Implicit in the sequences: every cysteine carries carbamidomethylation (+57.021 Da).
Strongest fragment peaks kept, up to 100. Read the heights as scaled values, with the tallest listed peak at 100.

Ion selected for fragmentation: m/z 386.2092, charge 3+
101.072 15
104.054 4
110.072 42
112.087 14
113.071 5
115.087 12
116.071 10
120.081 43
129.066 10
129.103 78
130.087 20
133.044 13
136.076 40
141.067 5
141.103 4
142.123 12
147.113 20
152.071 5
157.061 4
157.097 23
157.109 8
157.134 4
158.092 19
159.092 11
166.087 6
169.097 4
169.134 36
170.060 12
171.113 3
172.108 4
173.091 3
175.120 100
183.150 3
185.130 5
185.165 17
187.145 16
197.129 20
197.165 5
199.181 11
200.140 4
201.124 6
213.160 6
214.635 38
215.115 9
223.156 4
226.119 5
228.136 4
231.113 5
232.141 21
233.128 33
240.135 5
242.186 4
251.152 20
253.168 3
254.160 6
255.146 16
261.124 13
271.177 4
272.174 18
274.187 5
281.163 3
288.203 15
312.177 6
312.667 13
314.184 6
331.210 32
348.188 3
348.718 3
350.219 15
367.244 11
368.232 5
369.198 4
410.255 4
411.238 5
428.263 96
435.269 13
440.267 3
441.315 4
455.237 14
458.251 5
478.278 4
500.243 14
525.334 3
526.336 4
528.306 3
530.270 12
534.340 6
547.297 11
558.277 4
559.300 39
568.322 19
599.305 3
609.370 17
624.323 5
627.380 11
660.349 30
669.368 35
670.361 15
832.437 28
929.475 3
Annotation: y1 at 175.120, y2 at 312.177, y3 at 455.237, y4 at 568.322, y5 at 669.368, y6 at 832.437, y7 at 929.475, b2 at 157.097, b3 at 228.136, y1-H2O at 157.109, y1-NH3 at 158.092, a2 at 129.103, a3 at 200.140, int. GAP at 226.119, imm(H) at 110.072, imm(R-NH3) at 112.087, imm(Y) at 136.076
Peptide matches:
#1 VGAPYTLE[Methyl]HR, 90%
Mods: methylation on E8 | Mass error: +1.8 ppm | Matched intensity: 31% | Backbone bonds with an ion: 8 of 9 | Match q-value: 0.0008

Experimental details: The biological material was derived from Neurospora crassa. Sample details: strain: FGSC 2489; genotype: wild type; medium: Vogel's salts, pre-grown on 2% sucrose; treatment: cellobiose; dose: 0.5%; time: 2 minute. Cleaved with trypsin. The instrument used was Q Exactive.